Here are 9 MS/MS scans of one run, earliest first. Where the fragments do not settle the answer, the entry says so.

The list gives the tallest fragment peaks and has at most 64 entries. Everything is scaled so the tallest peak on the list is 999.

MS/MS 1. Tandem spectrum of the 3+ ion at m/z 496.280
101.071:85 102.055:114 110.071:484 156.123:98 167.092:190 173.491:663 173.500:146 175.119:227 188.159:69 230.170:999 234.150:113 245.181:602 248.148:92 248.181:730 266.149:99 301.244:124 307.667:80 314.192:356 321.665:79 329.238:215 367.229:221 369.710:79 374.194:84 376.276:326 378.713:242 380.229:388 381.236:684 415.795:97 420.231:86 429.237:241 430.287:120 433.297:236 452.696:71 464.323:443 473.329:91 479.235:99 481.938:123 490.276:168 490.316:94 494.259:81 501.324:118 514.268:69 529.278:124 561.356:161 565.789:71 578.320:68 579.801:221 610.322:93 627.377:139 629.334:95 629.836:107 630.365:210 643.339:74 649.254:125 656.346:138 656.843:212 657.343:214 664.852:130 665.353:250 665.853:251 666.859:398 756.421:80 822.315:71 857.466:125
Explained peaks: 102.055 immonium E, 110.071 immonium H, 230.170 intact tag, 301.244 a1, 314.192 y3++, 329.238 b1, 369.710 y4-H2O++, 376.276 y1, 378.713 y4++, 420.231 y5-H2O++, 429.237 y5++, 430.287 b2, 433.297 y2, 473.329 a3, 490.276 prec-H2O+++, 501.324 b3, 529.278 y7++, 579.801 y8++, 627.377 y3, 630.365 b4, 756.421 y4, 857.466 y5
Possible identities:
- [TMT6plex]-VTAETEH[Carbamidomethyl]GK[TMT6plex] [75%]

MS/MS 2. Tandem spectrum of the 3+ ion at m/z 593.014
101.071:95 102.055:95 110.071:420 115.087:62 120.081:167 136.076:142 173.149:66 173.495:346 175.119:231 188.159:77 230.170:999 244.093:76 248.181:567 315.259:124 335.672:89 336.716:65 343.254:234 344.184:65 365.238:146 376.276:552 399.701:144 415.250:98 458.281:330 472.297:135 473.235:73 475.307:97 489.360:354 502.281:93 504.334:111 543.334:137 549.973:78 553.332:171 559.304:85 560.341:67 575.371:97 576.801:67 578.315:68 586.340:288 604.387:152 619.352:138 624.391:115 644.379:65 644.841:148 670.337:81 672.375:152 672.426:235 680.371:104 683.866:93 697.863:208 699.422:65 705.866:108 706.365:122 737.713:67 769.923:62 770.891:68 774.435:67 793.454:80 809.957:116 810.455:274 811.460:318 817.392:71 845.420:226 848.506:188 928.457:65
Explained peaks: 102.055 immonium E, 120.081 immonium F, 230.170 intact tag, 315.259 a1, 343.254 b1, 376.276 y1, 472.297 b2, 489.360 y2, 543.334 b3, 553.332 y7++, 604.387 y3, 644.379 a4, 644.841 b9++, 672.375 b4, 848.506 y5
Possible identities:
- [TMT6plex]-LEAQ[Deamidated]TRPFDLK[TMT6plex] [99%]
Monoisotopic mass: 1776.0187 Da; Share of listed intensity explained: 35%

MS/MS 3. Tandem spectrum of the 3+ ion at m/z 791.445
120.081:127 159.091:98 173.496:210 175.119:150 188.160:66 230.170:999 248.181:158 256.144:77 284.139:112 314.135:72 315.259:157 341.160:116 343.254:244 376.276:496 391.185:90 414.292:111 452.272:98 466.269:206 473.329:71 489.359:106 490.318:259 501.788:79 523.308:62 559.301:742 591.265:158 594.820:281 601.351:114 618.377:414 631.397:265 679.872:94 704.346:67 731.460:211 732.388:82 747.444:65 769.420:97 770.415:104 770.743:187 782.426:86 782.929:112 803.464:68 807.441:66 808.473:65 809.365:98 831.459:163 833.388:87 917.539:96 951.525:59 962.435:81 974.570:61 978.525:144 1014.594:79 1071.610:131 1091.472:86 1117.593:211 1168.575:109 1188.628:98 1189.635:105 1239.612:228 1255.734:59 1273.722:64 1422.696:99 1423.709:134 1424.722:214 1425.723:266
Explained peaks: 120.081 immonium F, 159.091 immonium W, 230.170 intact tag, 341.160 internal GPW, 376.276 y1, 466.269 b6++, 490.318 y2, 501.788 b7++, 559.301 b8++, 594.820 b9++, 601.351 y3-NH3, 618.377 y3, 679.872 b11++, 731.460 y4, 803.464 b5, 917.539 y5, 1014.594 y6, 1071.610 y7, 1117.593 b8, 1188.628 b9, 1189.635 b9 iso1, 1255.734 y9
Possible identities:
- [TMT6plex]-RQFAAQAN[Deamidated]AIGPWIQNK[TMT6plex] [99%]
Monoisotopic mass: 2371.3166 Da; Share of listed intensity explained: 50%

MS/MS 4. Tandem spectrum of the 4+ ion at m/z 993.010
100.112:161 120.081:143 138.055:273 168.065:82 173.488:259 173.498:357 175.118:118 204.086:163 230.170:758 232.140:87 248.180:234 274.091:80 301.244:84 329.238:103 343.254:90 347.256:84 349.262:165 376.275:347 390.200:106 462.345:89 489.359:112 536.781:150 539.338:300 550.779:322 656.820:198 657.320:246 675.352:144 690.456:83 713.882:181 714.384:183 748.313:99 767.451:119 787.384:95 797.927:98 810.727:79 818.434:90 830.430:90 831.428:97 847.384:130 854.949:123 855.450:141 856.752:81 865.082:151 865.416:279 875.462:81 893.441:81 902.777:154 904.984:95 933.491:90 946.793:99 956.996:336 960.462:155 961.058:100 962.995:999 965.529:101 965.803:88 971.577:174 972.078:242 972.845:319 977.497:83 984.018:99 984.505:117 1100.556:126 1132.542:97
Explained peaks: 230.170 intact tag, 376.275 y1, 489.359 y2, 550.779 b7++, 656.820 b9++, 657.320 b9++ iso1, 854.949 y14-H2O++, 855.450 y14-NH3++, 1100.556 b7
Possible identities:
- [TMT6plex]-QREEQAEPDGTEVADK[TMT6plex]AGYLMGLNSAEMLK[TMT6plex] selected as M+1 [35%]
- [TMT6plex]-QREEQAEPDGTEVADK[TMT6plex]AGYLMGLN[Deamidated]SAEMLK[TMT6plex] [25%]

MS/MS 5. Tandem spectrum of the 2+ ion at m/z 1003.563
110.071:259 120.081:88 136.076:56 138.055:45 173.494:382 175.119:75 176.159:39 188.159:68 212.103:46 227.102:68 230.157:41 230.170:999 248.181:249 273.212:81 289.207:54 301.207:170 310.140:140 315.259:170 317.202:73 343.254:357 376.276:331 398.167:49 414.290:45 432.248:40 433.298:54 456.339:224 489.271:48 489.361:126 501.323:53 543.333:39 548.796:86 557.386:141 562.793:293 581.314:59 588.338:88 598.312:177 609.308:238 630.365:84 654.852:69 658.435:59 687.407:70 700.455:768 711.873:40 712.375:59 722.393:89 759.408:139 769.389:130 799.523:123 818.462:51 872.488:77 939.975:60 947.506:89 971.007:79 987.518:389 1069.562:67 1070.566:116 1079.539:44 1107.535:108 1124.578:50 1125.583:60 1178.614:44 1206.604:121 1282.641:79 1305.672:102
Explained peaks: 230.170 intact tag, 315.259 a1, 343.254 b1, 376.276 y1, 456.339 b2, 489.361 y2, 557.386 b3, 658.435 b4, 700.455 y4, 799.523 y5, 818.462 b5, 947.506 b6, 1079.539 a7, 1107.535 b7, 1178.614 a8, 1206.604 b8, 1305.672 b9
Possible identities:
- [TMT6plex]-LLTTC[Carbamidomethyl]EC[Carbamidomethyl]VVPNLK[TMT6plex] selected as M+1 [99%]
Monoisotopic mass: 2004.1154 Da; Share of listed intensity explained: 44%

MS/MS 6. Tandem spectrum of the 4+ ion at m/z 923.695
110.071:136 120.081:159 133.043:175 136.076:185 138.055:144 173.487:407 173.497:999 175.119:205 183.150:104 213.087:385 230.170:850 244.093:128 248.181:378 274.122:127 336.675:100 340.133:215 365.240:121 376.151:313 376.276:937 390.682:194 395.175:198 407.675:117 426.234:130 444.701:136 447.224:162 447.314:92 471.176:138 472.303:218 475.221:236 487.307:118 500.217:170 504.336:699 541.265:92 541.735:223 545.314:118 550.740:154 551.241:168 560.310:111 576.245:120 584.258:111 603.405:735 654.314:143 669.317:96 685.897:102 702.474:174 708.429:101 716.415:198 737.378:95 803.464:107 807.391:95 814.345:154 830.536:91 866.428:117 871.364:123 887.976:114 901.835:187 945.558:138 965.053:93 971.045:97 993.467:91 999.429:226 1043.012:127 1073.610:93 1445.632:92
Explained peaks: 133.043 immonium C(cam), 136.076 immonium Y, 230.170 intact tag, 365.240 a1, 376.151 internal PDY, 376.276 y1, 426.234 internal PSLQ, 475.221 internal PDYV, 487.307 y2-NH3, 500.217 internal LC[Carbamidomethyl]EP, 504.336 y2, 541.265 internal PSLQD, 603.405 y3, 654.314 b3, 669.317 internal PSLQDQ, 685.897 y10++, 702.474 y4, 814.345 b4, 830.536 y5, 871.364 b5, 945.558 y6, 999.429 b6, 1073.610 y7
Possible identities:
- [TMT6plex]-YM[Oxidation]NC[Carbamidomethyl]GQTC[Carbamidomethyl]IAPDYVLC[Carbamidomethyl]EPSLQDQVVQK[TMT6plex] selected as M+1 [90%]
Monoisotopic mass: 3689.7604 Da; Share of listed intensity explained: 46%

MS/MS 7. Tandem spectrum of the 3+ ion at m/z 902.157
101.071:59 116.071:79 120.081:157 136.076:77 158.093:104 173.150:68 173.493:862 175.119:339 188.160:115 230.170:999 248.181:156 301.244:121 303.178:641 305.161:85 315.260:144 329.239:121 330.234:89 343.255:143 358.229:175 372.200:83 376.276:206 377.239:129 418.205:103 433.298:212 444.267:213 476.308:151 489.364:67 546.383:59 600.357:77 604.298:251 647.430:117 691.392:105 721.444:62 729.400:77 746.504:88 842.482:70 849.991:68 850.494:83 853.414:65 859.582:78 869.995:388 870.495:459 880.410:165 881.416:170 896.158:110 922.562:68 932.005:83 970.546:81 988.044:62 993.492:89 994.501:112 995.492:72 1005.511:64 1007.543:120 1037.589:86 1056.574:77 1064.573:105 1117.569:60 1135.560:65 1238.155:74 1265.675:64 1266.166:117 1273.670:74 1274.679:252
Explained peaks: 101.071 immonium Q, 120.081 immonium F, 158.093 y1-NH3, 175.119 y1, 230.170 intact tag, 305.161 y2-NH3, 315.260 a1, 343.255 b1, 600.357 b3, 691.392 y6, 729.400 b4, 842.482 b5, 849.991 b10++, 850.494 b10++ iso1, 896.158 prec-H2O+++, 932.005 y14++, 970.546 b6, 1007.543 b13++, 1064.573 b14++, 1117.569 y17++, 1135.560 y10, 1265.675 b18++
Possible identities:
- [TMT6plex]-LQEEIQLK[TMT6plex]EEAEN[Deamidated]NLAAFR [75%]
- [TMT6plex]-LQEEIQLK[TMT6plex]EEAENNLAAFR selected as M+1 [15%]

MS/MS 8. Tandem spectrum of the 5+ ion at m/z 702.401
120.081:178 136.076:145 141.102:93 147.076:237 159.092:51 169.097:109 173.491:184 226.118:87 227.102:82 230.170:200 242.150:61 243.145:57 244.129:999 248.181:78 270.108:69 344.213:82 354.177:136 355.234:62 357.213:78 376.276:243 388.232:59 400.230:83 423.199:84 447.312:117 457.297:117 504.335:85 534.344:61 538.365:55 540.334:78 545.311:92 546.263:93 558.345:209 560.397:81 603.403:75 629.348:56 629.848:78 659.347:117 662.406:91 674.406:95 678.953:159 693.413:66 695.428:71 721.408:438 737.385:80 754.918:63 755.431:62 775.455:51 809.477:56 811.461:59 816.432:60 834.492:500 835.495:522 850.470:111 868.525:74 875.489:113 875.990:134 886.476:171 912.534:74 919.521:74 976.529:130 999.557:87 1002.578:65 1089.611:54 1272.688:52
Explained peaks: 120.081 immonium F, 136.076 immonium Y, 230.170 intact tag, 376.276 y1, 538.365 y6++, 662.406 b4, 678.953 y9++, 809.477 b5
Possible identities:
- [TMT6plex]-IVGYFASGC[Carbamidomethyl]DPSIMGIGPVPAITGALK[TMT6plex]K[TMT6plex] selected as M+1 [60%]

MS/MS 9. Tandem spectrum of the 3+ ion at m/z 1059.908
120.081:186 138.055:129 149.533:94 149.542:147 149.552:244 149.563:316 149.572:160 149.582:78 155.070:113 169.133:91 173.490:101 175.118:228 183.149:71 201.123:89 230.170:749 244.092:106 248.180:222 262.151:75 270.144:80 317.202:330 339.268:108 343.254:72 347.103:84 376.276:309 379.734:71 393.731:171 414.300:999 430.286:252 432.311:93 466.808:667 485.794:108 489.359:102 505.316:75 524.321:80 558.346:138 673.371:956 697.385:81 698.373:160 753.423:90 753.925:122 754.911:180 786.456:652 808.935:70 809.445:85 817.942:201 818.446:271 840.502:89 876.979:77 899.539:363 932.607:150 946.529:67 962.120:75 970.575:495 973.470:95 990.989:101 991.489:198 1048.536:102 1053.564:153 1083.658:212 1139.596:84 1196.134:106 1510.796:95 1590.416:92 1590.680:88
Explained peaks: 175.118 y1, 230.170 intact tag, 393.731 y7++, 485.794 y9++, 786.456 y7, 899.539 y8, 970.575 y9, 1053.564 prec-H2O+++, 1139.596 b18++, 1196.134 b19++
Possible identities:
- [TMT6plex]-K[TMT6plex]HSTSVSTTGSSNTLEMALSSPRLAR selected as M+1 [50%]

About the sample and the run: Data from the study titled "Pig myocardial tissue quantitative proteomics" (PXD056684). The sample was prepared from Sus scrofa domesticus. Recorded for this sample: strain: Large White; material: myocardial tissue. Proteolysis was carried out with trypsin. The mass spectrometer used was Orbitrap Fusion, with HCD as the fragmentation method.